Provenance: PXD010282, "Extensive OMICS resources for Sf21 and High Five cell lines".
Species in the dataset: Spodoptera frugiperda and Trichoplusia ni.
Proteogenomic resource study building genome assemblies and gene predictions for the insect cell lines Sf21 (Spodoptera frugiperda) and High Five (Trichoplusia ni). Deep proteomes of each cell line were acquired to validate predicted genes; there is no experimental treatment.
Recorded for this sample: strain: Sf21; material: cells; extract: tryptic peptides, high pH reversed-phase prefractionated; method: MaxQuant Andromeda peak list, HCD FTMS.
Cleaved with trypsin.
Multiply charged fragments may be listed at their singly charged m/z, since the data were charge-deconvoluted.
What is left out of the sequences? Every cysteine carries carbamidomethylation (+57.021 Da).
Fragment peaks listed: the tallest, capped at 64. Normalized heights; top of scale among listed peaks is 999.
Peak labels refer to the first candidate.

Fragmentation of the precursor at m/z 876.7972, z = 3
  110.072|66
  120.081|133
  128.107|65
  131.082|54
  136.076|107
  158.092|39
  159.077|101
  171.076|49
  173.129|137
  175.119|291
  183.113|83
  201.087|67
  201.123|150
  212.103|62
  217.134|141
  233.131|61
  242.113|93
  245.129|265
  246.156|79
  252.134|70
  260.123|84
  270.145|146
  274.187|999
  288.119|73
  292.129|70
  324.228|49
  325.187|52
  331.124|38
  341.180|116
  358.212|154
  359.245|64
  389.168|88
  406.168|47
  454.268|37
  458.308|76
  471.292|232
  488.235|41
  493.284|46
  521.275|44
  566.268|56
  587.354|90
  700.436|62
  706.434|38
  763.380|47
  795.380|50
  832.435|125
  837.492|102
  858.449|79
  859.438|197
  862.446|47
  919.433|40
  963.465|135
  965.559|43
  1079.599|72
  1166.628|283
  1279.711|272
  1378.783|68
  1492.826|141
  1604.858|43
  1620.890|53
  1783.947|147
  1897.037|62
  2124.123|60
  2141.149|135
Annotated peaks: 175.119 [y1], 246.156 [y2], 359.245 [y3], 458.308 [y4], 587.354 [y5], 700.436 [y6], 837.492 [y7], 965.559 [y8], 1079.599 [y9], 1166.628 [y10], 1279.711 [y11], 1378.783 [y12], 1492.826 [y13], 1620.890 [y14], 1783.947 [y15], 1897.037 [y16], 2141.149 [y18], 201.123 [b2], 488.235 [b5], 158.092 [y1-NH3], 2124.123 [y18-NH3], 183.113 [b2-H2O], 270.145 [b3-H2O], 341.180 [b4-H2O], 173.129 [a2], 131.082 [internal-SA-CO], 159.077 [internal-SA], 201.087 [internal-AE], 217.134 [internal-PF-CO], 242.113 [internal-TSA-H2O], 245.129 [internal-PF], 260.123 [internal-TSA], 288.119 [internal-SAE], 292.129 [internal-YQ], 358.212 [internal-PFL], 389.168 [internal-TSAE], 521.275 [internal-PFLY], 763.380 [internal-PFLYQN], 110.072 [immonium H], 120.081 [immonium F], 136.076 [immonium Y]
First choice: VTSAEPFLYQNVLSNQHLEVIAR [0.99]
Error: -0.4 ppm | Bonds covered: 18 of 22 | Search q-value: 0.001